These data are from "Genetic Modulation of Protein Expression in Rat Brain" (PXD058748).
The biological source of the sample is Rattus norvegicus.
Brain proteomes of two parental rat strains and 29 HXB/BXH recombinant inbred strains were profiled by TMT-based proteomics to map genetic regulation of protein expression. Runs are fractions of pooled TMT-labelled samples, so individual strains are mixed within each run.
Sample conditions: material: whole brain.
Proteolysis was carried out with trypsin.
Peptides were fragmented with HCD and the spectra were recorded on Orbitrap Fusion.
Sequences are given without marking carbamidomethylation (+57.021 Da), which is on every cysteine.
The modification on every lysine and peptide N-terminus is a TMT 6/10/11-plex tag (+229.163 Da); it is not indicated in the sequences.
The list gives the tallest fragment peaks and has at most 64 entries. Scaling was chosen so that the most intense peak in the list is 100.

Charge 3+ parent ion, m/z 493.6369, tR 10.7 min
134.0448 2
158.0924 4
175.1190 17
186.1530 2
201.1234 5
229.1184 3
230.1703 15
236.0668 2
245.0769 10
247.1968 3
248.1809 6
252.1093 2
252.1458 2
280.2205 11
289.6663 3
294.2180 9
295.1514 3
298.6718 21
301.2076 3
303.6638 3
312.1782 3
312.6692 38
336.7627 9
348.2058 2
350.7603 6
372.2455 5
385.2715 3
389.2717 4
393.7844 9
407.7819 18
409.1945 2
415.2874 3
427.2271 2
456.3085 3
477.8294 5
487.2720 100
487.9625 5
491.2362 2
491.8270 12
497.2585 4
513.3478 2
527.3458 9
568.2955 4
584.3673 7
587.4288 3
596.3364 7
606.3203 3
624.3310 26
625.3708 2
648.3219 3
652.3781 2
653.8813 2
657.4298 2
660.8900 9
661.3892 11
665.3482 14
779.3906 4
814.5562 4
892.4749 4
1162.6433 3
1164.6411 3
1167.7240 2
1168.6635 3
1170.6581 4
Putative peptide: KLNPAANHR [very strong]
Modified residues: only the fixed ones | Calculated monoisotopic mass: 1477.8883 Da | Mass error: +0.4 ppm | Intensity explained: 32% | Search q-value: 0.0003 | Stretches of unproven order: none
Explained peaks: 407.7819 [b3++] | 175.1190 [y1] | 230.1703 [whole tag] | 665.3482 [y6] | 491.8270 [b5++] | 294.2180 [b1++] | 527.3458 [b6++] | 584.3673 [b7++] | 350.7603 [b2++] | 487.9625 [precursor-NH3+++] | 892.4749 [y8] | 779.3906 [y7] | 497.2585 [y4] | 814.5562 [b3] | 568.2955 [y5] | 158.0924 [y1-NH3] | 456.3085 [b4++] | 648.3219 [y6-NH3] | 312.1782 [y2] | 587.4288 [b1] | 295.1514 [y2-NH3] | 409.1945 [y3-NH3] | 1167.7240 [b7] | 491.2362 [int PAANH]